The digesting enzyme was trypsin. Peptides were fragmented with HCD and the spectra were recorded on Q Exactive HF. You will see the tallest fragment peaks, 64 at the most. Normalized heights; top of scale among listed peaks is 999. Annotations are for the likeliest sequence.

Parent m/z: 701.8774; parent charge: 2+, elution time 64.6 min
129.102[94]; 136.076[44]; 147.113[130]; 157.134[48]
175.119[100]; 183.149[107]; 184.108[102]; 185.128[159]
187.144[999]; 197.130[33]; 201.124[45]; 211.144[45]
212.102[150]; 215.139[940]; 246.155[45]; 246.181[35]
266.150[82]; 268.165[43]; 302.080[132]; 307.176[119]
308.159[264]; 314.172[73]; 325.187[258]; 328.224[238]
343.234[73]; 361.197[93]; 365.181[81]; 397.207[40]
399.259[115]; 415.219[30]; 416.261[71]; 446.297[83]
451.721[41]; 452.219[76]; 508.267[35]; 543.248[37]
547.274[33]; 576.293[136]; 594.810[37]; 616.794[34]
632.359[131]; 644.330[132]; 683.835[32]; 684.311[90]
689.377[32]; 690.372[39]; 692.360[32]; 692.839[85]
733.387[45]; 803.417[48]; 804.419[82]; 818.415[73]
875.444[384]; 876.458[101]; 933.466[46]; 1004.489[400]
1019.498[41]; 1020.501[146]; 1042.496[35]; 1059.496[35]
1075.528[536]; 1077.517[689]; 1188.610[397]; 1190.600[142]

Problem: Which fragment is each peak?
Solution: 147.113 [y(1) +K], 246.181 [y(2) +V], 446.297 [y(4) +SI], 632.359 [y(6) +GE], 875.444 [y(9) +GDA], 1004.489 [y(10) +E], 1075.528 [y(11) +A], 1188.610 [y(12) +I], 594.810 [y(12)^2+], 215.139 [b(2) +TI], 328.224 [b(3) +I], 399.259 [b(4) +A], 129.102 [y(1)-18], 197.130 [b(2)-18], 187.144 [a(2)], 157.134 [IA-28 internal], 185.128 [IA internal], 201.124 [SI internal], 314.172 [IAE internal]

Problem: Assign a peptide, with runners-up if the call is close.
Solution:
* TIIAEGDAGESIVK: very strong
Likely also present: NPIGSENIC(cam)GLAR (2+), giving 175.119 [y(1)], 212.102 [b(2)], 246.155 [y(2)], 325.187 [b(3)], 416.261 [y(4)], 576.293 [y(5)], 689.377 [y(6)], 803.417 [y(7)], 1019.498 [y(9)]